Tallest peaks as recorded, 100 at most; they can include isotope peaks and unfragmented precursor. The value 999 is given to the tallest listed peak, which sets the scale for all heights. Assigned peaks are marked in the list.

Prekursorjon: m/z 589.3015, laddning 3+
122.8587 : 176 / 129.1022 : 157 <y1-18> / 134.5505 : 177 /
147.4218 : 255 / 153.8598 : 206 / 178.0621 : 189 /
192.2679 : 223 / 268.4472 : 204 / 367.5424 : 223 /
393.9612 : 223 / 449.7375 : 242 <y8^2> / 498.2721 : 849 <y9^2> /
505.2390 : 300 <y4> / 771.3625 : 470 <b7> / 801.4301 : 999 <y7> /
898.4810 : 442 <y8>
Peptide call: KNNPESTPPPAKPNM[Oxidation]K
Confidence in the match: 90%
Lower-ranked matches: nothing close
Precursor error: -0.1 ppm
Intensity explained: 65%
Order not shown by the fragments: K1-T7, P10-K12, P13-K16

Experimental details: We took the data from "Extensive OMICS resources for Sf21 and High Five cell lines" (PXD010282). Organisms in this study: Spodoptera frugiperda and Trichoplusia ni. Recorded for this sample: strain: High Five; material: cells; extract: tryptic peptides, high pH reversed-phase prefractionated; method: MaxQuant Andromeda peak list, HCD FTMS. Proteolytic enzyme: trypsin. Fragment m/z values are singly charged equivalents where a charge could be assigned, and as recorded otherwise.